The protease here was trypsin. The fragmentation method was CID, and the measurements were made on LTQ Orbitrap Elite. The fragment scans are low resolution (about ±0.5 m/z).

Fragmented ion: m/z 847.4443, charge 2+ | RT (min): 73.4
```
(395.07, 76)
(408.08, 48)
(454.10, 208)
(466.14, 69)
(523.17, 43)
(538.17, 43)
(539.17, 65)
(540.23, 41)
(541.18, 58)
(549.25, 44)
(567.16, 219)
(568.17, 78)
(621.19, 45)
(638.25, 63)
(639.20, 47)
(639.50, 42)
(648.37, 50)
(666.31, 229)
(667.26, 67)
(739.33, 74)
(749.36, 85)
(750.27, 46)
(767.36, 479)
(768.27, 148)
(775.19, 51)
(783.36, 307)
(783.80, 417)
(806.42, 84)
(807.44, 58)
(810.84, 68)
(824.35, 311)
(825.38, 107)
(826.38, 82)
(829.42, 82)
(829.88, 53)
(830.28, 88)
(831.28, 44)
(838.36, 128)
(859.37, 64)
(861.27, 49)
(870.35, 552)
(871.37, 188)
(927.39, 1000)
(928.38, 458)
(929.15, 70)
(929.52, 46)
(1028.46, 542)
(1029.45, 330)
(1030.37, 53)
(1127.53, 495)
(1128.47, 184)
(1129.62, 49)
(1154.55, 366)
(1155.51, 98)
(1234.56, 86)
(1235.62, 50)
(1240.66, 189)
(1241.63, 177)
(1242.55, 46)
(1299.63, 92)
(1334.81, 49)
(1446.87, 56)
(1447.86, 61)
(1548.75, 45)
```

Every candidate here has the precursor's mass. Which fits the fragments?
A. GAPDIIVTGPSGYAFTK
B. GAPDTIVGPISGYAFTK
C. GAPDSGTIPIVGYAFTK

Result: A, GAPDIIVTGPSGYAFTK. Ion types: b and y; matched: 16 for A, 5 for B and 5 for C.

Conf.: 99%
Labelled peaks: 395.07 -> y3, 454.10 -> b5, 466.14 -> y4, 539.17 -> a6, 549.25 -> b6-H2O, 567.16 -> b6, 568.17 -> b6 isotope, 638.25 -> a7, 648.37 -> b7-H2O, 666.31 -> b7, 667.26 -> b7 isotope, 739.33 -> a8, 749.36 -> b8-H2O, 750.27 -> b8-H2O isotope, 767.36 -> b8, 768.27 -> b8 isotope, 783.80 -> y15++, 806.42 -> b9-H2O, 824.35 -> b9, 825.38 -> b9 isotope, 838.36 -> precursor-H2O++, 870.35 -> y8, 871.37 -> y8 isotope, 927.39 -> y9, 928.38 -> y9 isotope, 1028.46 -> y10, 1029.45 -> y10 isotope, 1127.53 -> y11, 1128.47 -> y11 isotope, 1240.66 -> y12, 1241.63 -> y12 isotope, 1299.63 -> b14, 1548.75 -> y15-NH3